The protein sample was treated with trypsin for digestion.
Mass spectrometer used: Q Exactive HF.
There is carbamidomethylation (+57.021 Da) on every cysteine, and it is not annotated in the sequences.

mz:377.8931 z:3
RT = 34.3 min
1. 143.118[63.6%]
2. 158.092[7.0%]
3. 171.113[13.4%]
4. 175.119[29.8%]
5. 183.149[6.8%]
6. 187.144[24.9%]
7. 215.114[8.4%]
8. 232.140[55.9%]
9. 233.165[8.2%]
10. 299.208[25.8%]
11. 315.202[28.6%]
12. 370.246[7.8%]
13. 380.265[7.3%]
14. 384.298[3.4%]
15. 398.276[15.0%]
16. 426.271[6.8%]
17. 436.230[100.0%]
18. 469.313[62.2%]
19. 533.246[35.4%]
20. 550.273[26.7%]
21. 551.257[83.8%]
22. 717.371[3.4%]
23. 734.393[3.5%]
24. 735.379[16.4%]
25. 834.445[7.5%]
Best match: AVKVAINGFGR - 99%
Mods: none; Theoretical neutral mass: 1130.6560 Da; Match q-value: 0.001
Peak labels: 175.119 y1 +R | 232.140 y2 +G | 436.230 y4 +GF | 550.273 y5 +N | 734.393 y7 +AI | 171.113 b2 +AV | 299.208 b3 +K | 398.276 b4 +V | 469.313 b5 +A | 158.092 y1-NH3 | 215.114 y2-NH3 | 533.246 y5-NH3 | 717.371 y7-NH3 | 380.265 b4-H2O | 143.118 a2